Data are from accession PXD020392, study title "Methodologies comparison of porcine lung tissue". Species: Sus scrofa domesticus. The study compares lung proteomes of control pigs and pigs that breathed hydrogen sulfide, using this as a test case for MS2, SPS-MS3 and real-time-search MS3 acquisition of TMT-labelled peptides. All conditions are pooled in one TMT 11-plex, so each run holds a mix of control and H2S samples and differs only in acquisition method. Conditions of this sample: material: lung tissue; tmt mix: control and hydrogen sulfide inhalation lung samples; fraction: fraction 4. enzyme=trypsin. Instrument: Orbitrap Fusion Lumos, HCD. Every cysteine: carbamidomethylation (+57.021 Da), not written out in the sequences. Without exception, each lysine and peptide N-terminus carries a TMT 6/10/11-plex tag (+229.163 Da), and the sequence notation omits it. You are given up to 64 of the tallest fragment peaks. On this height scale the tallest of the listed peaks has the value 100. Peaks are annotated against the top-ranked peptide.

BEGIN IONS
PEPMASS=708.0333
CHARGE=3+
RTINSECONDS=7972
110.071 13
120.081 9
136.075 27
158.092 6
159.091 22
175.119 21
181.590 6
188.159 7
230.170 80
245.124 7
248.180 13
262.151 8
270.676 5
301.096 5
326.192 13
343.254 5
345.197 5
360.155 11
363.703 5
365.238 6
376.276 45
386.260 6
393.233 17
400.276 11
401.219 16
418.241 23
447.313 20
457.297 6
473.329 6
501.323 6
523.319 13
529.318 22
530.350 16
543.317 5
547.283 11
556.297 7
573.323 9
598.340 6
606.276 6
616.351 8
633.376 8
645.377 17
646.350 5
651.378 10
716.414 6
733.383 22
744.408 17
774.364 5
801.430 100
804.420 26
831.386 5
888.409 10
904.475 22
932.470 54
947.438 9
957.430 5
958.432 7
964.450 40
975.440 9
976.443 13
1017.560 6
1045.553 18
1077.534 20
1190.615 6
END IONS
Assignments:
175.12,y1
262.15,y2
418.24,y4
547.28,y5
646.35,y6
733.38,y7
804.42,y8
964.45,y9
1077.53,y10
1190.62,y11
400.28,b2
529.32,b3
616.35,b4
744.41,b5
801.43,b6
932.47,b7
1045.55,b8
158.09,y1-17
245.12,y2-17
598.34,b4-18
501.32,a3
716.41,a5
904.48,a7
1017.56,a8
230.17,cleaved tag
Likeliest peptide: GIESQGMLLCASVEGVSR
Match confidence: 99%
Mods: only the fixed ones | Calculated monoisotopic mass: 2121.0761 Da | Mass error: +0.9 ppm | Share of listed intensity explained: 57% | Order not fixed by the main ion series: G1-I2, G15-V16